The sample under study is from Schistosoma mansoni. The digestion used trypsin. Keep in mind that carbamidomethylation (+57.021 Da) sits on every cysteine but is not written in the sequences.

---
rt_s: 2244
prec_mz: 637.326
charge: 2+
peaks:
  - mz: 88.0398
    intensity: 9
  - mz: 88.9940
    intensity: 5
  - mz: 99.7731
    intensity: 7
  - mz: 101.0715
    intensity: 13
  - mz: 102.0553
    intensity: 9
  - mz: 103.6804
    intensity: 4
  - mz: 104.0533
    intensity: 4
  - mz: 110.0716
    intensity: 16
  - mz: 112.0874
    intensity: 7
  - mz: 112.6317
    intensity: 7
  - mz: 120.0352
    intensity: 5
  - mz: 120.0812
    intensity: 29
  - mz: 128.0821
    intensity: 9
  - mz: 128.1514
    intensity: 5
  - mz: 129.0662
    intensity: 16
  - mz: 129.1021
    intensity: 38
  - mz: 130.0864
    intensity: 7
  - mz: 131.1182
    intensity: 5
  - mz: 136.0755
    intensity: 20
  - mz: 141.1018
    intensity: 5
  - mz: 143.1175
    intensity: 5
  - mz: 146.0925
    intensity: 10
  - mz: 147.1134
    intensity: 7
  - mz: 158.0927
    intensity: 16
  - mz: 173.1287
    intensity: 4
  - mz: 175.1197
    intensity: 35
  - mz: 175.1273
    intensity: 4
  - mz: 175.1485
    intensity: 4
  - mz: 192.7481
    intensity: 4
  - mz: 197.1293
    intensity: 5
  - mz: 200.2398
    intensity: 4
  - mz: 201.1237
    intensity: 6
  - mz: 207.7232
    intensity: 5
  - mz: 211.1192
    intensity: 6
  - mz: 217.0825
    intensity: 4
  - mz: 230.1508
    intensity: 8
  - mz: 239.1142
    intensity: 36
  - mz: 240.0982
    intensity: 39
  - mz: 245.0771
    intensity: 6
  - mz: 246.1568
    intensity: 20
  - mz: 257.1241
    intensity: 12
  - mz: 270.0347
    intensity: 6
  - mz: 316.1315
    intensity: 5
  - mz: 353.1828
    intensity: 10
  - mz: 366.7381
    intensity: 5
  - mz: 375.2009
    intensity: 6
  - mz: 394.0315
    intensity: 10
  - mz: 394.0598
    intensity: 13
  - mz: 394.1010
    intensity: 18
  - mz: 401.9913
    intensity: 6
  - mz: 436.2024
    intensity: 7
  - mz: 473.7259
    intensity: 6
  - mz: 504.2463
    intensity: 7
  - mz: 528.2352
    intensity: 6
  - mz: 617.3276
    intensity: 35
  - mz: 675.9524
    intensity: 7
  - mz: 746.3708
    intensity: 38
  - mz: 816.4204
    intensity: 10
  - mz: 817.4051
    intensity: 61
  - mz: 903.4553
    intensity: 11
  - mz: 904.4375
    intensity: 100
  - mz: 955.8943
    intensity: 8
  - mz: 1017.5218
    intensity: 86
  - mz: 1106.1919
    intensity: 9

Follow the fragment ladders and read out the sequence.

The neutral mass of the precursor (m/z 637.326, 2+) is 1272.637 Da.

Beginning at water plus a proton (19.018), read the y ions from the C-terminus:
y1 175.1197: +156.1019 = R
y2 246.1568: +71.0371 = A
y3 375.2009: +129.0441 = E
y4 504.2463: +129.0454 = E
y5 617.3276: +113.0813 = L/I
y6 746.3708: +129.0432 = tentatively E
y7 817.4051: +71.0343 = A
y8 904.4375: +87.0324 = S
y9 1017.5218: +113.0843 = L/I
From the last y ion to the intact peptide (MH+): 256.12 = tentatively Q + Q

Sequence with mass gaps: [256.12 Da]LSA[129.0432 Da]LEEAR. Leu and Ile weigh the same, so both are written L.

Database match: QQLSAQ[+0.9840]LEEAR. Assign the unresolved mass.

QQ weighs 256.117, for the gap of 256.12.
Q[+0.9840] weighs 129.043, for the gap of 129.0432.
Peptide mass: 1272.631 Da (calculated).

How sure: 0.99
Fragment assignments: a1 at 101.0715; imm. E at 102.0553; imm. R-NH3 at 112.0874; y1-NH3 at 158.0927; int(LS-CO) at 173.1287; y1 at 175.1197; int(LS) at 201.1237; b2-H2O at 239.1142; b2-NH3 at 240.0982; y2 at 246.1568; b2 at 257.1241; b3-NH3 at 353.1828; y3 at 375.2009; y4 at 504.2463; y5 at 617.3276; y6 at 746.3708; y7 at 817.4051; y8 at 904.4375; y9 at 1017.5218